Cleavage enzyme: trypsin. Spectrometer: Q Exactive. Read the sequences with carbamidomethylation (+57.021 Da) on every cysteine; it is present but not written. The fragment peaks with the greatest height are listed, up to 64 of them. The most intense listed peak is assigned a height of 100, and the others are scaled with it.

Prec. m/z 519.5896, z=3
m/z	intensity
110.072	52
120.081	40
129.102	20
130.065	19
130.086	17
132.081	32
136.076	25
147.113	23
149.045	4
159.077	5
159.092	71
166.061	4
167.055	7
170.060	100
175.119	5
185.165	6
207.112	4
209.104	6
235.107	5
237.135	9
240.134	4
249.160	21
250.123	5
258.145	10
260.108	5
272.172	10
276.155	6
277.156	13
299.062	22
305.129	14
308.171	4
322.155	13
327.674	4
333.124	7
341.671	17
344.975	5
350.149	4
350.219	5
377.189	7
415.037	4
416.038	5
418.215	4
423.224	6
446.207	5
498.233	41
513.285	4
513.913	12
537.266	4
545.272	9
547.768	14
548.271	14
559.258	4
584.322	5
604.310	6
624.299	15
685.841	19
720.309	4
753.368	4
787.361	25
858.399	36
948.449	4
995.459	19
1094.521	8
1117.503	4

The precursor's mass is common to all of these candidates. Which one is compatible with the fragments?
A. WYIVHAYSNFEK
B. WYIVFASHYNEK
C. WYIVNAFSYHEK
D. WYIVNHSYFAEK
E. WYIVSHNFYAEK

Answer: A
Matched b and y fragment ions: 14 for A, 9 for B, 10 for C, 9 for D and 9 for E.

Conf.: very high
Interpreted peaks: 110.07 is immonium H; 120.08 is immonium F; 129.10 is y1-H2O; 130.09 is y1-NH3; 136.08 is immonium Y; 147.11 is y1; 159.09 is immonium W; 207.11 is AY-CO internal; 209.10 is HA internal; 235.11 is AY internal; 237.14 is VH internal; 249.16 is YI-CO internal; 258.15 is y2-H2O; 276.16 is y2; 277.16 is YI internal; 308.17 is VHA internal; 322.16 is a2; 350.15 is b2; 350.22 is IVH internal; 423.22 is y3; 498.23 is y8++; 513.29 is YIVH internal; 513.91 is precursor-NH3+++; 537.27 is y4; 547.77 is y9++; 548.27 is y9++ isotope; 559.26 is b9-NH3++; 604.31 is y10++; 624.30 is y5; 685.84 is y11++; 787.36 is y6; 858.40 is y7; 995.46 is y8; 1094.52 is y9; 1117.50 is b9-NH3